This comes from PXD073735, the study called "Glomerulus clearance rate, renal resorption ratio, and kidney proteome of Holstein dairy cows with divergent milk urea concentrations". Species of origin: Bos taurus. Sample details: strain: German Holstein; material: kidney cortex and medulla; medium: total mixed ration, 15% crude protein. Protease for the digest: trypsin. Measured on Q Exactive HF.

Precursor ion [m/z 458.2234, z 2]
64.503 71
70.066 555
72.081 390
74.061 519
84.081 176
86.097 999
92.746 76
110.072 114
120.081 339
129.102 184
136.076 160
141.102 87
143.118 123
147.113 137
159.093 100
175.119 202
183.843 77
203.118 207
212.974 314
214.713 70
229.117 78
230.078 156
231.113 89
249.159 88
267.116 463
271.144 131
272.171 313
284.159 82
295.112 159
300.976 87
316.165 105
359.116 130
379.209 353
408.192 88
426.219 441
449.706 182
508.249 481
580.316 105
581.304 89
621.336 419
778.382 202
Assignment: M(+15.99)FLEGFR
Match confidence: 0.95
Modified residues: oxidation on M1; Elemental formula: C42H62N10O11S; Precursor error: +0.2 ppm; Intensity explained: 41%; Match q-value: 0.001; Observed mass: 914.432 Da; Order not shown by the fragments: M1-F2, G5-F6
Ion assignments:
86.097,imm. L/I
120.081,imm. F
175.119,y1
231.113,b2-CH4SO
267.116,a2
295.112,b2
379.209,y3
408.192,b3
449.706,parent-NH3++
508.249,y4
621.336,y5